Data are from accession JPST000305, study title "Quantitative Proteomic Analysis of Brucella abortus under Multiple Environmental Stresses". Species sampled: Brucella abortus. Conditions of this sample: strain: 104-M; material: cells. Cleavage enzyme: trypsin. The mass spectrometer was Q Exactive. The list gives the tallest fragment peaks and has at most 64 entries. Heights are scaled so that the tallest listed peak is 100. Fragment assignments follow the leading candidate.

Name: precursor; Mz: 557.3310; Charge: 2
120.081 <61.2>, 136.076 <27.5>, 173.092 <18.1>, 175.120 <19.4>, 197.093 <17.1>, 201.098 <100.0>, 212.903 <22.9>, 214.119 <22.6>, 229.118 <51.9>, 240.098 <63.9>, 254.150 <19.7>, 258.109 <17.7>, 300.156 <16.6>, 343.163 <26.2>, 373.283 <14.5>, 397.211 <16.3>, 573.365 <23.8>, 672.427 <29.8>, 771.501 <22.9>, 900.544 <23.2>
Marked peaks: y3 373.283; y5 573.365; y6 672.427; y7 771.501; y8 900.544; b2 214.119; b3 343.163; b2-NH3 197.093; int VAE 300.156
Putative peptide: VNEVVAELLK 0.99
Chemical formula: C50H88N12O16 | Mass error: +3.0 ppm | Cleavages seen: 5 of 9 | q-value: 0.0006 | Protein's organism: Brucella abortus | Measured neutral mass: 1112.647 Da | Specificity: one end was not made by the enzyme